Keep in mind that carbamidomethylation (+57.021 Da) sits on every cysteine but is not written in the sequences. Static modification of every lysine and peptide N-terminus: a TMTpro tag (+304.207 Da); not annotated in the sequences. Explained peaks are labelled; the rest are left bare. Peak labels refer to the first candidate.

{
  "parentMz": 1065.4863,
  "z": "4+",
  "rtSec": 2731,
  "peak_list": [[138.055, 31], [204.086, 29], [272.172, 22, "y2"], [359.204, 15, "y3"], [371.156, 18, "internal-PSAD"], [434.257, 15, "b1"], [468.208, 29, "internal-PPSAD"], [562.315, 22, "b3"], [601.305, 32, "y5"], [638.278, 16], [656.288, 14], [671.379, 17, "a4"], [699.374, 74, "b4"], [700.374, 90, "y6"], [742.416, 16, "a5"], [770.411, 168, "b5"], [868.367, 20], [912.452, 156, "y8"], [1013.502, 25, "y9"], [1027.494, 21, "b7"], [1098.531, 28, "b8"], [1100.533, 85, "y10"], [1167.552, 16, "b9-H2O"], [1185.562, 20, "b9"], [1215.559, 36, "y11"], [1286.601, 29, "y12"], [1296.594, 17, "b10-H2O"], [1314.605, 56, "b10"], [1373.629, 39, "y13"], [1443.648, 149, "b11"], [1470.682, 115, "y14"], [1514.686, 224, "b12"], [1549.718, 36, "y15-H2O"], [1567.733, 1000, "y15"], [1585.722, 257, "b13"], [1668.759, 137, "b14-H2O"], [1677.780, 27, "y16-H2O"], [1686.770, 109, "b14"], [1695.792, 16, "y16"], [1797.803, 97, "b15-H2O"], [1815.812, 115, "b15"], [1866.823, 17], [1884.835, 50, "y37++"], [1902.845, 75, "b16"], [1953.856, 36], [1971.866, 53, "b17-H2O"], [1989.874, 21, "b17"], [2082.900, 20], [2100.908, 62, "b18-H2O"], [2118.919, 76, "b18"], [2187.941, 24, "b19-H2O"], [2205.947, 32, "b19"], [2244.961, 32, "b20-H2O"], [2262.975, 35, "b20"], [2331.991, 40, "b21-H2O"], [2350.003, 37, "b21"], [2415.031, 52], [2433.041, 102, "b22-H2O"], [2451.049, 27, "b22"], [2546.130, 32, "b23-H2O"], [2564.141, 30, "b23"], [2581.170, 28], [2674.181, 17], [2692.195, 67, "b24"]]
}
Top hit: EGAHAPCASEEAATESSESGSTLQPPSADSTPDVNQSPR
Match confidence: confident, 99%
PTMs: only the fixed ones
Error: -0.1 ppm
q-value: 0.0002
From protein: MAP kinase-activating death domain protein (Madd, O08873)

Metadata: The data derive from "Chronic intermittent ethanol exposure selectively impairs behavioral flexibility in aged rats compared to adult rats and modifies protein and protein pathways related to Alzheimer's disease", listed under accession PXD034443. The specimen is from Rattus norvegicus. The sample: material: hippocampus; time: young adult (8 weeks old at start); tmt mix: ethanol gavage and water gavage rats; fraction: 24. Proteolytic enzyme: trypsin. Acquired on Q Exactive HF.